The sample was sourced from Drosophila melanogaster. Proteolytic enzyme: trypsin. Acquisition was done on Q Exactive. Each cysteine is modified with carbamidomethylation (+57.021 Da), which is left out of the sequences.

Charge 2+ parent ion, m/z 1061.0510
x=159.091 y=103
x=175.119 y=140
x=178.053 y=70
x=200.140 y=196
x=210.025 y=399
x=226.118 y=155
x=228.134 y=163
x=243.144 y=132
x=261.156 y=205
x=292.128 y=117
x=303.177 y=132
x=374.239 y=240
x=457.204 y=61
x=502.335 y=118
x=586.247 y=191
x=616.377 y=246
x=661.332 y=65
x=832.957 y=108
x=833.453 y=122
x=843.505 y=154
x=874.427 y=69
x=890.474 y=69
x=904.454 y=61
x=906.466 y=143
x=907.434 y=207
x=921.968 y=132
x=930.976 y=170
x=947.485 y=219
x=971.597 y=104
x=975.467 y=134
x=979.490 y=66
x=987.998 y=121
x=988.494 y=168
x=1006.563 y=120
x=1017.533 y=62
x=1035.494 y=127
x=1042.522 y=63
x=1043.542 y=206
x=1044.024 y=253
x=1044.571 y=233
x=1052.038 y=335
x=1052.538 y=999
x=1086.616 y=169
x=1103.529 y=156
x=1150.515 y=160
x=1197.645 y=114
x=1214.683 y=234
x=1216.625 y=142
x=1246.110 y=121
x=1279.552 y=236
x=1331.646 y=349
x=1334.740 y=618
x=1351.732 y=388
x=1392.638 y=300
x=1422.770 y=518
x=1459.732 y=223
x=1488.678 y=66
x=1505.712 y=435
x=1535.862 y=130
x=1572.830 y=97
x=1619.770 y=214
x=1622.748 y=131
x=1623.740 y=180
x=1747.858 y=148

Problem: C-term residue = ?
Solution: That is lysine (K).

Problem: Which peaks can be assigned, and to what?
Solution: y2 (261.156), y3 (374.239), y4 (502.335), y5 (616.377), y8 (971.597), y9 (1086.616), y10 (1214.683), y11 (1351.732), y12 (1422.770), y13 (1535.862), y14^2 (832.957), y15^2 (890.474), y16^2 (947.485), b2 (228.134), b4 (457.204), b5 (586.247), b8 (907.434), b9 (1035.494), b10 (1150.515), b11 (1279.552), b12 (1392.638), b13 (1505.712), b14 (1619.770), b15 (1747.858), b15^2 (874.427), b16^2 (930.976), b17^2 (987.998), y2-H2O (243.144), y10-NH3 (1197.645), b13-NH3 (1488.678), b16-H2O^2 (921.968), b17-NH3^2 (979.490), a2 (200.140), parent-H2O^2 (1052.038), parent-NH3^2 (1052.538), y14^2+i (833.453), b17^2+i (988.494)

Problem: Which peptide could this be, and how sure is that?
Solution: NLNDEIAHQDELINKLNK [99%]
Probable second peptide in the scan: YQQQLKDIQTALEEEQR (2+, m/z 1060.54): y1 (175.119), b2 (292.128), y2 (303.177), b5 (661.332), b7 (904.454), b8 (1017.533), y9 (1103.529), y10 (1216.625), y11 (1331.646), y12 (1459.732), y13 (1572.830)